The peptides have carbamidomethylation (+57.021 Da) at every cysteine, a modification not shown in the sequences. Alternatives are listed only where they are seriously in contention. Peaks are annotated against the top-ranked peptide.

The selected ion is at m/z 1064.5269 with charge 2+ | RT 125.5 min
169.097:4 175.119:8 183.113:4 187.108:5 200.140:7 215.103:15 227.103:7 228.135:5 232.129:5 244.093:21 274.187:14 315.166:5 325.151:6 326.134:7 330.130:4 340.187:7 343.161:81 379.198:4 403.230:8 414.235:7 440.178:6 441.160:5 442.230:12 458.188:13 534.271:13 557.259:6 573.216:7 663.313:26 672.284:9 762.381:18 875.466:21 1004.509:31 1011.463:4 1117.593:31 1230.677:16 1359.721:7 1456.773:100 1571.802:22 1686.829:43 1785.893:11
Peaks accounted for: 175.12 (y1); 187.11 (a2); 200.14 (internal-QV-CO); 215.10 (b2); 227.10 (internal-PE); 228.14 (internal-QV); 244.09 (internal-DQ); 274.19 (y2); 315.17 (a3); 325.15 (b3-H2O); 326.13 (b3-NH3); 330.13 (internal-VDD); 340.19 (internal-PEL); 343.16 (b3); 403.23 (y3); 414.24 (a4); 442.23 (b4); 458.19 (internal-DQVD); 534.27 (y4); 557.26 (b5); 663.31 (y5); 672.28 (b6); 762.38 (y6); 875.47 (y7); 1004.51 (y8); 1011.46 (b9); 1117.59 (y9); 1230.68 (y10); 1359.72 (y11); 1456.77 (y12); 1571.80 (y13); 1686.83 (y14); 1785.89 (y15)
Proposed sequence: VDQVDDPELLELVEMEVR 0.99
Modified residues: none; Chemical formula: C91H150N22O34S; Precursor error: -0.6 ppm; Share of listed intensity explained: 95%; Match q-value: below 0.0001

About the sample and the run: The sample derives from Paracoccus denitrificans PD1222. Recorded for this sample: strain: PD1222; material: cells; time: mid-exponential phase; extract: SDS lysate, tryptic peptides (SP3). Digestion enzyme: trypsin. Instrument used: Q Exactive.